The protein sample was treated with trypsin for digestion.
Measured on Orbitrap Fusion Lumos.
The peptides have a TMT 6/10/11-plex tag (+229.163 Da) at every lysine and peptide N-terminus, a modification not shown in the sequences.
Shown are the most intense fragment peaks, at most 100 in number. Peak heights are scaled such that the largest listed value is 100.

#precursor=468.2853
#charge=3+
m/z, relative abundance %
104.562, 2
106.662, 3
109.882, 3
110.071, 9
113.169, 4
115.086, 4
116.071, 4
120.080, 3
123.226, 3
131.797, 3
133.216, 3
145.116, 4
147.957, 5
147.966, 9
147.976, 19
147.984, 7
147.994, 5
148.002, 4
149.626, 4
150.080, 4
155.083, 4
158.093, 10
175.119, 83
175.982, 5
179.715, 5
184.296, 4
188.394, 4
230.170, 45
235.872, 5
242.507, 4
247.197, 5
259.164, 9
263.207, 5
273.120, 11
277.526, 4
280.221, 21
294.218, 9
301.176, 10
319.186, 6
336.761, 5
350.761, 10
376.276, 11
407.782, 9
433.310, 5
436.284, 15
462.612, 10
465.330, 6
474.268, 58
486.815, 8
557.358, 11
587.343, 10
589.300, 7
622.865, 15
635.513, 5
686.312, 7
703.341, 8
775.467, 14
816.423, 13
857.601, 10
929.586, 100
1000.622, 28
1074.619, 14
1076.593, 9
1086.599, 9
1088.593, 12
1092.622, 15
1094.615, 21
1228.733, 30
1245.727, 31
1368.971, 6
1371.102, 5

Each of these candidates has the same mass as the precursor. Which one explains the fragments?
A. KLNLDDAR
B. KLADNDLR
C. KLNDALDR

KLNDALDR, choice C. Series b and y, matched ions: 8 for A, 7 for B and 12 for C.

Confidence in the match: 99%
Peak assignments: [(158.093, "y1-NH3"), (175.119, "y1"), (230.170, "tag ion"), (273.120, "y2-NH3"), (294.218, "b1^2"), (350.761, "b2^2"), (407.782, "b3^2"), (462.612, "precursor-NH3^3"), (474.268, "y4"), (557.358, "b6^2"), (589.300, "y5"), (686.312, "y6-NH3"), (703.341, "y6"), (816.423, "y7"), (929.586, "b4"), (1000.622, "b5"), (1228.733, "b7")]